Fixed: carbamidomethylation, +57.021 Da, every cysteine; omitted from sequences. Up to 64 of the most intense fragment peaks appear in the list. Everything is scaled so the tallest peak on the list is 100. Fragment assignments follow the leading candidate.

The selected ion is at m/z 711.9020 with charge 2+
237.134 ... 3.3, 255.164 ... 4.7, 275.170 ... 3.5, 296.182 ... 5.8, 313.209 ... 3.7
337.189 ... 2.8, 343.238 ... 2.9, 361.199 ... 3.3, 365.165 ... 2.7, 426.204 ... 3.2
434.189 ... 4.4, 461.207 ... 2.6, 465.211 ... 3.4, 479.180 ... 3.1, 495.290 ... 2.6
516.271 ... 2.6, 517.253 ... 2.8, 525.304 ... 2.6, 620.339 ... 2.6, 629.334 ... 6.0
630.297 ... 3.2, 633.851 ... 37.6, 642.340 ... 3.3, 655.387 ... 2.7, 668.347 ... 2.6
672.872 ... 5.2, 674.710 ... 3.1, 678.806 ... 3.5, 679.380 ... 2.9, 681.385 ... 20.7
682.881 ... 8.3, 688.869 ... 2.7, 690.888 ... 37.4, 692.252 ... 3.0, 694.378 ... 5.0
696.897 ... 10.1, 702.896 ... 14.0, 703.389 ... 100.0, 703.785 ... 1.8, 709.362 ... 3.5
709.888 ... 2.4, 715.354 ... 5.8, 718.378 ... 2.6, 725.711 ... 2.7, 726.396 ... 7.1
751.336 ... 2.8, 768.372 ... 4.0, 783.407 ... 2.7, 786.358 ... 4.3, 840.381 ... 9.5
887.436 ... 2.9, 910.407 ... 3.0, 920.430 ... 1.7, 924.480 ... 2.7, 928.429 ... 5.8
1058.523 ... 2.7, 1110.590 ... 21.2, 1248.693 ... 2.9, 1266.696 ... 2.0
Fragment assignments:
b2-17: 296.182
b2: 313.209
y5: 629.334
y11(2+): 633.851
precursor-18(2+): 702.896
precursor-17(2+): 703.389
y6-17: 709.362
y6: 726.396
y10: 1110.590
b11: 1248.693
y11: 1266.696
Call: RRPSLSPPPPYR (0.90)
Molecular formula: C64H103N21O16
Explained intensity: 48%
Precursor neutral mass: 1421.789 Da

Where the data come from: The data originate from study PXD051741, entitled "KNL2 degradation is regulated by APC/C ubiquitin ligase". Sample: Arabidopsis thaliana. The sample: extract: IgG bead affinity purification, in-gel tryptic digest. Enzyme used for proteolysis: trypsin. Source instrument: maXis.